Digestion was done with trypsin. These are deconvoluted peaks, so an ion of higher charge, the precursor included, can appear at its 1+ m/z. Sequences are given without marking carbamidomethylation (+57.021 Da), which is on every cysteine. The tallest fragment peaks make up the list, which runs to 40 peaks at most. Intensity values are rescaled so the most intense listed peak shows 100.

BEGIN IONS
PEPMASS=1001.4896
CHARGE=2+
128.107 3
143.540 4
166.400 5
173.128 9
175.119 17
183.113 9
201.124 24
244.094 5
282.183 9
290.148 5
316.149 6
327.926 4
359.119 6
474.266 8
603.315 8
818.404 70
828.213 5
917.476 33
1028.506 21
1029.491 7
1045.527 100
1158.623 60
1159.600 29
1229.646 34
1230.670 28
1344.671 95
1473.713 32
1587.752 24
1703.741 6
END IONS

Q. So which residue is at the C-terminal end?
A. The residue is arginine (R).

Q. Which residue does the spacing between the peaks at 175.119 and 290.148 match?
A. Gap of 115.029 observed, consistent with residue mass 115.027 for aspartate (D).

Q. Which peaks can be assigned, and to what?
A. y1 +R at 175.12 | y2 +D at 290.15 | y4 +AL at 474.27 | y5 +E at 603.32 | y7 +SQ at 818.40 | y8 +V at 917.48 | y9 +Q at 1045.53 | y10 +I at 1158.62 | y11 +A at 1229.65 | y12 +N(deam) at 1344.67 | y13 +E at 1473.71 | y14 +N at 1587.75 | b2 +VT at 201.12 | y9-NH3 at 1028.51 | b2-H2O at 183.11 | b3-H2O at 282.18 | a2 at 173.13 | NE internal at 244.09 | TVD internal at 316.15 | DNE internal at 359.12

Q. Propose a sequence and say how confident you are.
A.
1. VTVDNEN(deam)AIQVSQEALDR	0.99

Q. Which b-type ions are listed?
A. b2.

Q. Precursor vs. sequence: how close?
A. A theoretical m/z of 1001.4898 puts the error at -0.2 ppm.

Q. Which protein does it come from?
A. Uncharacterized protein LOC118275883 (LOC118275883, A0A9R0DE11, Spodoptera frugiperda), residues 10 to 27 (other genes whose proteins hold it: 2).

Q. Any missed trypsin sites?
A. No.